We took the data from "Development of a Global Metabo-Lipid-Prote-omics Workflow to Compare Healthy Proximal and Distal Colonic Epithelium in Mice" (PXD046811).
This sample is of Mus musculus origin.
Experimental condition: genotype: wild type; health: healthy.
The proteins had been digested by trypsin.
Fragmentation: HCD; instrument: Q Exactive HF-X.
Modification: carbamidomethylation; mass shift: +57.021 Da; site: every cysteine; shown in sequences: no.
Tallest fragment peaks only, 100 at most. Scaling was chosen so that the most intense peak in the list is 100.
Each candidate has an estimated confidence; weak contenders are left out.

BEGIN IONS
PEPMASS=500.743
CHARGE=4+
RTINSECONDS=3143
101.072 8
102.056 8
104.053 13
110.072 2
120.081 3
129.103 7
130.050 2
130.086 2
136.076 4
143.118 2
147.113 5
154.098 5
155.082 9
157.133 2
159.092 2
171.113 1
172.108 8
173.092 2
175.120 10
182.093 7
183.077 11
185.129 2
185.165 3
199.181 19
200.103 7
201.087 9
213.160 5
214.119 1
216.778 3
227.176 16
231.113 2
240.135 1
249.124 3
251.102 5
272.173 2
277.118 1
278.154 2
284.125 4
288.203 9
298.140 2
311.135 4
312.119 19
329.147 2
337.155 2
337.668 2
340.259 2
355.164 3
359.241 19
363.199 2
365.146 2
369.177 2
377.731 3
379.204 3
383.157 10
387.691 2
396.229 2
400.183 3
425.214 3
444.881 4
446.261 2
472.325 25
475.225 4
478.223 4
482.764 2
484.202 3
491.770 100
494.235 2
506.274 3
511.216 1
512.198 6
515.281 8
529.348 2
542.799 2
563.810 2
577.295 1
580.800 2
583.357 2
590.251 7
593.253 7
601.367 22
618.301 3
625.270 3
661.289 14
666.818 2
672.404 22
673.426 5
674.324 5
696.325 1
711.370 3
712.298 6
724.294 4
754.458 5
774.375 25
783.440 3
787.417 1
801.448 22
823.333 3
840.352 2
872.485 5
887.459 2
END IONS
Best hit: KGRPM[Oxidation]VISSGMQSMDTMK
P(correct): 0.85
Other candidates: KGRPMVISSGM[Oxidation]QSMDTMK (prob. 0.05)
Localization is not certain.
Modified residues: oxidation on M5
Chemical formula: C80H142N24O27S4
Calculated monoisotopic mass: 1998.9359 Da
Explained intensity: 11%
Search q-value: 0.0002
From protein: N-acetylneuraminate-9-phosphate synthase (Nans, Q99J77)
Organism: Mus musculus
Measured neutral mass: 1998.943 Da
Labelled peaks (first sequence):
m/z 147.113: y1
m/z 278.154: y2
m/z 379.204: y3
m/z 494.235: y4
m/z 625.270: y5
m/z 712.298: y6
m/z 840.352: y7
m/z 515.281: b10^2+
m/z 580.800: b11^2+
m/z 129.103: y1-18
m/z 130.086: y1-17
m/z 823.333: y7-17
m/z 506.274: b10-18^2+
m/z 101.072: immonium Q
m/z 104.053: immonium M
Probable second peptide in the scan: QAEAELALR, 2+, precursor 500.77. Ions: y1 175.120, b2 200.103, y2 288.203, b3 329.147, y3 359.241, b4 400.183, y4 472.325, y5 601.367, y6 672.404, y7 801.448, y8 872.485